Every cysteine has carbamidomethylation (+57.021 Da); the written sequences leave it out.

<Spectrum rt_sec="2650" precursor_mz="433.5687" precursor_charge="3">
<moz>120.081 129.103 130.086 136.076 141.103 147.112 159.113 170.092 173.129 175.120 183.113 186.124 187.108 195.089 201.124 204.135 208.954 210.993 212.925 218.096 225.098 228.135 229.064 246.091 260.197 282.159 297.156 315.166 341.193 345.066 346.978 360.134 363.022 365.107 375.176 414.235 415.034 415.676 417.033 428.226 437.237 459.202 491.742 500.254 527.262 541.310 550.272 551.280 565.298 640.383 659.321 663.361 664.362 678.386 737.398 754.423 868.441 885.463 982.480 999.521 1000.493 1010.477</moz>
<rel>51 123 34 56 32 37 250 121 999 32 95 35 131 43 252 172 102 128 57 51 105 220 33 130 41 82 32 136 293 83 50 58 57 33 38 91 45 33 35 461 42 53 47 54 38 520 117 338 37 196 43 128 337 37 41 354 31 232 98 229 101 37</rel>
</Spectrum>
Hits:
  VSLNMNVLSHGK - 99%
Modifications: none | Calculated monoisotopic mass: 1297.6813 Da | Explained intensity: 68% | Cleavages seen: 10 of 11 | Protein: DNA topoisomerase 4 subunit A (parC, Q57DZ5)
Identified fragments: {"y1+ +K": 147.112, "y2+ +G": 204.135, "y3+ +H": 341.193, "y4+ +S": 428.226, "y5+ +L": 541.310, "y6+ +V": 640.383, "y7+ +N": 754.423, "y8+ +M": 885.463, "y9++ +N": 500.254, "b2+ +VS": 187.108, "b4+ +LN": 414.235, "b6+ +MN": 659.321, "y1-H2O+": 129.103, "y1-NH3+": 130.086, "y2-H2O+": 186.124, "y7-NH3+": 737.398, "y8-NH3+": 868.441, "y9-NH3+": 982.480, "y9-NH3++": 491.742, "b5-H2O+": 527.262, "a2+": 159.113, "SL-CO internal": 173.129, "SL-H2O internal": 183.113, "HG internal": 195.089, "SL internal": 201.124, "NM-CO internal": 218.096, "SH internal": 225.098, "LN internal": 228.135, "NM internal": 246.091, "SLN-H2O internal": 297.156, "SLN internal": 315.166, "NMN internal": 360.134, "NMNV internal": 459.202}

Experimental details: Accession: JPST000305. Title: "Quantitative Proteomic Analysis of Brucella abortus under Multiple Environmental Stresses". The material is from Brucella abortus. Recorded for this sample: strain: 104-M; material: cells. The digestion used trypsin. Spectra were acquired on Q Exactive.